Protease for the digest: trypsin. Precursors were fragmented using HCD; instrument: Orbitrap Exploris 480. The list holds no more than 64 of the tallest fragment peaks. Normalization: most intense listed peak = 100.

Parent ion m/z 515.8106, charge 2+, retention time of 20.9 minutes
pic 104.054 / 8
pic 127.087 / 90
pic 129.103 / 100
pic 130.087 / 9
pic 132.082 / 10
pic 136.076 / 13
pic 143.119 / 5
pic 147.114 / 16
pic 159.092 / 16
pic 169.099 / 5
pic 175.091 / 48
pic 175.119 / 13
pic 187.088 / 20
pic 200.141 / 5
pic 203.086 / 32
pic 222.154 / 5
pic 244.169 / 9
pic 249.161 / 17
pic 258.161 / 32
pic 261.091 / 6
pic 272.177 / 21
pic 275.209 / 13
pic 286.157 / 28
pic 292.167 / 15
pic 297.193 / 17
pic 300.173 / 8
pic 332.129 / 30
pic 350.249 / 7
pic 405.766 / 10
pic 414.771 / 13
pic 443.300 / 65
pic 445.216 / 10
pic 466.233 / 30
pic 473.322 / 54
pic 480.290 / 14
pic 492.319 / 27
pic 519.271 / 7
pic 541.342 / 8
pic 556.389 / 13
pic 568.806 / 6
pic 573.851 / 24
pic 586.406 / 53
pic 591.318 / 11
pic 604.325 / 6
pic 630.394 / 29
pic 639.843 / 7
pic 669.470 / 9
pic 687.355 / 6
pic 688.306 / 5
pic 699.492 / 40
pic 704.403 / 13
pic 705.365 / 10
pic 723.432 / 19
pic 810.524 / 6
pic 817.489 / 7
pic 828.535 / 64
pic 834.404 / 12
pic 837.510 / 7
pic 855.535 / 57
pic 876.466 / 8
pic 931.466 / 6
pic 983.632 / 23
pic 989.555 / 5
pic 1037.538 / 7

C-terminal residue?
The residue is arginine (R).

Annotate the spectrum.
- 104.054: immonium M
- 175.091: a2
- 175.119: y1
- 203.086: b2
- 332.129: b3
- 350.249: y6^2+
- 405.766: y7-18^2+
- 414.771: y7^2+
- 445.216: b4
- 473.322: y4
- 480.290: y8^2+
- 586.406: y5
- 699.492: y6
- 810.524: y7-18
- 828.535: y7

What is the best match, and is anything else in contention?
AMELLGLKR (prob. 99%)
Likely interfering peptide: VWIYKGEILPAKK, charge 3, m/z 515.65; its peaks: y1 147.114, y2 275.209, b2 286.157, y4 443.300, y5 556.389, y6 669.470, y8 855.535, b7 876.466, y9 983.632, b8 989.555